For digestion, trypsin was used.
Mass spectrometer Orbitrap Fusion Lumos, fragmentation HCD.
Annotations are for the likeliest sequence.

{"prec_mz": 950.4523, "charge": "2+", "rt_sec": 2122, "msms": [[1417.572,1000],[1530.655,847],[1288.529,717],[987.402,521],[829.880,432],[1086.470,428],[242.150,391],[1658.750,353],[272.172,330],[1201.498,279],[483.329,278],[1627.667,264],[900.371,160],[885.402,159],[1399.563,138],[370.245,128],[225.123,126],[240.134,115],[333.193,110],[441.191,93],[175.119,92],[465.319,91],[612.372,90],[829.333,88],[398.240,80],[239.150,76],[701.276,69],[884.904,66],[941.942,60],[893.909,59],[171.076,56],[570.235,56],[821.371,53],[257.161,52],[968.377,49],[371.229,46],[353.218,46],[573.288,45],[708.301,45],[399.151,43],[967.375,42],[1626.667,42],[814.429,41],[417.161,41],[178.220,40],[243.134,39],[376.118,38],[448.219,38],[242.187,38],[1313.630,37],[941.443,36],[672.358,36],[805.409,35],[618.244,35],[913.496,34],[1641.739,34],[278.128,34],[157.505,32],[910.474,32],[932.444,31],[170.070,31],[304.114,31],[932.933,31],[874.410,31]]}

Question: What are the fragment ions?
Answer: 175.119 -> y1; 225.123 -> b2-NH3; 242.150 -> b2; 242.187 -> int KL; 243.134 -> int LE; 257.161 -> int QK; 278.128 -> y2; 353.218 -> b3-NH3; 370.245 -> b3; 371.229 -> int KLE; 441.191 -> y3; 465.319 -> b4-H2O; 483.329 -> b4; 570.235 -> y4; 612.372 -> b5; 701.276 -> y5; 814.429 -> b7; 821.371 -> y14-NH3(2+); 829.333 -> y6; 829.880 -> y14(2+); 884.904 -> y15-H2O(2+); 885.402 -> y15-NH3(2+); 893.909 -> y15(2+); 900.371 -> y7; 913.496 -> b8; 941.443 -> parent-H2O(2+); 941.942 -> parent-NH3(2+); 987.402 -> y8; 1086.470 -> y9; 1201.498 -> y10; 1288.529 -> y11; 1313.630 -> b12-NH3; 1399.563 -> y12-H2O; 1417.572 -> y12; 1530.655 -> y13; 1641.739 -> y14-NH3; 1658.750 -> y14

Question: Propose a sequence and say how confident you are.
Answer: IQKLESDVSAQMEYCR, probability 99%

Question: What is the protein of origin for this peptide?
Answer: Fibrinogen beta chain (FGB, P02675), residues 209 to 224.

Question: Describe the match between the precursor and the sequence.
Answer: Computed m/z 950.4506, giving +1.8 ppm error.

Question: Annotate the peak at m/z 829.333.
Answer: It is y6 at m/z 829.333: the last 6 residues (QMEYCR), charge 1+.